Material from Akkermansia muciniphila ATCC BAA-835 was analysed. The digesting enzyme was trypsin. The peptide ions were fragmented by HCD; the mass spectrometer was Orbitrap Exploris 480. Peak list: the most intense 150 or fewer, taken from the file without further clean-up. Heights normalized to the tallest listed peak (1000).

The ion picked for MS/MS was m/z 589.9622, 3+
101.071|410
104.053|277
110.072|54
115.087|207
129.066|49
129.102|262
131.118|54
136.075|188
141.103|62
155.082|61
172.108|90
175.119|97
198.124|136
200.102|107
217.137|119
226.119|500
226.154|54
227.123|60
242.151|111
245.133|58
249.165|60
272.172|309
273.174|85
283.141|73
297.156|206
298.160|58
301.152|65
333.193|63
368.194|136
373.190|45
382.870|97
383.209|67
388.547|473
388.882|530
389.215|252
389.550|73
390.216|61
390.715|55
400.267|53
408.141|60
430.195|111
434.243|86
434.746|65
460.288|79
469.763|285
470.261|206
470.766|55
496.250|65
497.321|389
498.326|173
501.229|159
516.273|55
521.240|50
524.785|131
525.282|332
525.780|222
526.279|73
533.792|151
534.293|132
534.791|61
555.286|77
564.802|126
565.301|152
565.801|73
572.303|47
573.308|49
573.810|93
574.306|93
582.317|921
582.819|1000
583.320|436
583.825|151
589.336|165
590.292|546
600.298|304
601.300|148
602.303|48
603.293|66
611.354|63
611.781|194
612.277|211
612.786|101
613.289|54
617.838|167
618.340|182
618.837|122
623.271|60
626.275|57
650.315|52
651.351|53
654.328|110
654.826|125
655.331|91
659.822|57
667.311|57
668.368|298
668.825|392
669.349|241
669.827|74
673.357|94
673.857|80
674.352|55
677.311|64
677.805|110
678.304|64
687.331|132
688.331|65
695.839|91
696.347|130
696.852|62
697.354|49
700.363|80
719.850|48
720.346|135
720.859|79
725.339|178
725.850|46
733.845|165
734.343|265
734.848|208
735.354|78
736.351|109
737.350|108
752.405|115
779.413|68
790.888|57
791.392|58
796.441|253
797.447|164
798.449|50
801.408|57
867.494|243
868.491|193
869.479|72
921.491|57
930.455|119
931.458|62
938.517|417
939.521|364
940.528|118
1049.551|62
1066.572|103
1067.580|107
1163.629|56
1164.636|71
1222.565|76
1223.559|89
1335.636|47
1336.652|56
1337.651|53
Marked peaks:
175.119	y1 +R
700.363	y6
801.408	y7 +T
930.455	y8 +E
626.275	b6
725.339	b7 +V
650.315	y11-17^2
667.311	b13-18^2
110.072	imm. H
931.458	y8 13C
Shortlist:
1. HGLGSC(+71.04)VIETPDALER 0.35
2. other 0.65
Neutral mass: 1766.865 Da